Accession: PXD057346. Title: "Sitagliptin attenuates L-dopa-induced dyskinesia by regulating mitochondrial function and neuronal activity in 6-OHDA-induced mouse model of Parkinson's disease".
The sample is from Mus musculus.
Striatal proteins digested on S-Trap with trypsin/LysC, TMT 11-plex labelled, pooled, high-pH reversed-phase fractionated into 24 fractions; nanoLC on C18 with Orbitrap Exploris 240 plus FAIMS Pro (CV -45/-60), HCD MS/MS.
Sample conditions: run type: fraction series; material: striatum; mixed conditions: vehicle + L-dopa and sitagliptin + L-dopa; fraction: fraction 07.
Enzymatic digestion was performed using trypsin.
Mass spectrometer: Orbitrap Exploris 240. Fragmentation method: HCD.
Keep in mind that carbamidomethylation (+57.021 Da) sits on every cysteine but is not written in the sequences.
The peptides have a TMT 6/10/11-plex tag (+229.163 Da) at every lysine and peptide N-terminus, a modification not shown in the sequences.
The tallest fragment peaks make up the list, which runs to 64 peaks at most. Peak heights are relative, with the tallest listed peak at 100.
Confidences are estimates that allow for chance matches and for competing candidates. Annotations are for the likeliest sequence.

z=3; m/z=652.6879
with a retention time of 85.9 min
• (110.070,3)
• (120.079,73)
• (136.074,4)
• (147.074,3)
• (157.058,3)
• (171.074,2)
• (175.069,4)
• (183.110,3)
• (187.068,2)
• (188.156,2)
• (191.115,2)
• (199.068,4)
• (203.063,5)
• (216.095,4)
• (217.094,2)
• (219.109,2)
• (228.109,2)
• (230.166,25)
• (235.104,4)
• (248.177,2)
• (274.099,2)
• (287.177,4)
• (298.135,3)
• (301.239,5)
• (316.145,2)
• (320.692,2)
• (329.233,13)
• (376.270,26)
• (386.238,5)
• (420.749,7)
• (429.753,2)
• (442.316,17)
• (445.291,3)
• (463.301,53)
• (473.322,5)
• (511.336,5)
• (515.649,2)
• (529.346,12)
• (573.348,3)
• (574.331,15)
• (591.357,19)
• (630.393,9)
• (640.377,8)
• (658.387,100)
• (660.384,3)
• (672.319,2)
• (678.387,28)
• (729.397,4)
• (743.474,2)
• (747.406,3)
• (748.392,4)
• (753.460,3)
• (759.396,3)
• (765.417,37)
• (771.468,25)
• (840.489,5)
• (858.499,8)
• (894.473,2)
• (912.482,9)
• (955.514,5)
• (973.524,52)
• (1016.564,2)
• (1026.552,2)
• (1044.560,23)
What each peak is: y(1) +K 376.270; y(2) +S 463.301; y(3) +Q 591.357; y(4) +S 678.387; y(5) +S 765.417; y(6) +F 912.482; b(1) +V 329.233; b(2) +I 442.316; b(3) +S 529.346; b(4) +E 658.387; b(5) +L 771.468; b(6) +S 858.499; b(7) +D 973.524; b(8) +A 1044.560; y(2)-18 445.291; y(3)-18 573.348; y(3)-17 574.331; y(3)-18^2 287.177; y(5)-18 747.406; y(5)-17 748.392; y(6)-18 894.473; b(3)-18 511.336; b(4)-18 640.377; b(5)-18 753.460; b(6)-18 840.489; b(7)-18 955.514; b(8)-18 1026.552; a(1) 301.239; a(4) 630.393; a(5) 743.474; a(8) 1016.564; SS-28 internal 147.074; SS-18 internal 157.058; SS internal 175.069; DA internal 187.068; AF-28 internal 191.115; SD internal 203.063; SQ internal 216.095; FS-18 internal 217.094; AF internal 219.109; FS internal 235.104; SDA internal 274.099; LSD-18 internal 298.135; LSD internal 316.145; imm. F 120.079; cleaved tag 230.166
Proposed sequence: VISELSDAFSSQSK (99%)
Mods: only the fixed ones; Molecular formula: C80[13C]8H144N18[15N]2O29; Calculated mass: 1955.0617 Da; Matched intensity: 92%; Cleavages seen: 13 of 13; Protein: Sorbin and SH3 domain containing 1 (Sorbs1, A0A5F8MPJ2); Protein's organism: Mus musculus; Precursor neutral mass: 1955.042 Da